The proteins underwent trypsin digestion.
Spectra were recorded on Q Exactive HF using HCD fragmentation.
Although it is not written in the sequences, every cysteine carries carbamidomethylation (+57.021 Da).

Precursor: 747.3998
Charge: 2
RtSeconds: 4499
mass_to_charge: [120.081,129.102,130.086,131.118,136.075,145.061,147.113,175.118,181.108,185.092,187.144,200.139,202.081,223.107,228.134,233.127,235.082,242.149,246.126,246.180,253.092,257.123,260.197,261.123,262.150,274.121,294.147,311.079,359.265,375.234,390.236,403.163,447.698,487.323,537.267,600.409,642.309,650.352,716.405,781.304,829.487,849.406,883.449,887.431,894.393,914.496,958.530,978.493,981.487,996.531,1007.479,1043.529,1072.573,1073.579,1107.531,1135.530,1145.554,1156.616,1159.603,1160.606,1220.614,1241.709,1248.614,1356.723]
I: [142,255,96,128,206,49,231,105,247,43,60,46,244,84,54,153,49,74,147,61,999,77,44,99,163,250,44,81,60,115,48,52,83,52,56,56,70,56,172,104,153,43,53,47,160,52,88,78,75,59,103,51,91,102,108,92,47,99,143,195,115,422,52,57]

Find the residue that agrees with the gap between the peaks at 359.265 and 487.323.
The gap is 128.058, which matches glutamine (Q), residue mass 128.059.

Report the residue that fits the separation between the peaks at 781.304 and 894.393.
The interval measures 113.089 and matches leucine or isoleucine (L/I), residue mass 113.084.

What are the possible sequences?
HDPTSENILQLVK
Confidence in the match: high
Runners-up: none

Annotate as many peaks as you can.
129.102 -> y1-18, 130.086 -> y1-17, 147.113 -> y1, 235.082 -> b2-18, 246.180 -> y2, 253.092 -> b2, 359.265 -> y3, 447.698 -> b8^2, 487.323 -> y4, 600.409 -> y5, 642.309 -> internal PTSENI, 781.304 -> b7, 894.393 -> b8, 1007.479 -> b9, 1135.530 -> b10, 1241.709 -> y11, 1248.614 -> b11, 1356.723 -> y12
Probable second peptide in the scan: SGGMSNELNNIISR, charge 2, m/z 746.36; its peaks: 145.061 -> b2, 175.118 -> y1, 202.081 -> b3, 262.150 -> y2, 375.234 -> y3, 716.405 -> y6, 829.487 -> y7, 958.530 -> y8, 1072.573 -> y9, 1159.603 -> y10